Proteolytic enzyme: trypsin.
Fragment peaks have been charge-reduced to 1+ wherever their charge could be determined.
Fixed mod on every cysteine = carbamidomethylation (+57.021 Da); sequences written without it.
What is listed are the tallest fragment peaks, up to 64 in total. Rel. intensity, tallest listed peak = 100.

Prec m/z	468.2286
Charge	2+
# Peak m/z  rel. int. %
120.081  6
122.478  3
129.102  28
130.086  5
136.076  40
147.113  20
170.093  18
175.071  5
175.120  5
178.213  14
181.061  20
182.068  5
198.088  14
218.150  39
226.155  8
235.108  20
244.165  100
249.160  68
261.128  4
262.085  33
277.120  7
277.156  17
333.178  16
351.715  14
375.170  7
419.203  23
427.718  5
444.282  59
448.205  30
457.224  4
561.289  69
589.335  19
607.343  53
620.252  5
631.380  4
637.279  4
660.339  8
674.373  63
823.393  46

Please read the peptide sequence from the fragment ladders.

The precursor ion (m/z 468.2286, charge 2+) has a neutral mass of 934.443 Da.

y ladder as read from the C-terminus, with water plus a proton (19.018) as the base:
y1 147.113: +128.095 = K
y2 218.150: +71.037 = A
y3 333.178: +115.028 = D
y4 448.205: +115.027 = D
y5 561.289: +113.084 = L/I
y6 674.373: +113.084 = L/I
Whole peptide (MH+) minus the last y ion: 261.08 = a gap, perhaps C(+57.02) + T, or M(+15.99) + N

b-ion ladder, read starting at the N-terminus, from a single proton (1.007):
b2 262.085: +261.078 = a gap, perhaps C(+57.02) + T, or M(+15.99) + N
b3 375.170: +113.085 = L/I

These singly charged ions give only part of the sequence: (261.078 Da)LLDDAK. L stands for leucine or isoleucine, which have the same mass.

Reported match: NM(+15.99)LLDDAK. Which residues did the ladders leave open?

Gap 261.078 -> NM(+15.99) (261.078)
Whole peptide: calculated 934.443 Da, measured 934.443.

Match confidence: 99%
Identified fragments:
y1-H2O: 129.102
y1-NH3: 130.086
y1: 147.113
b2-CH4SO: 198.088
y2: 218.150
b2: 262.085
y3: 333.178
b3: 375.170
y4: 448.205
y5: 561.289
y6: 674.373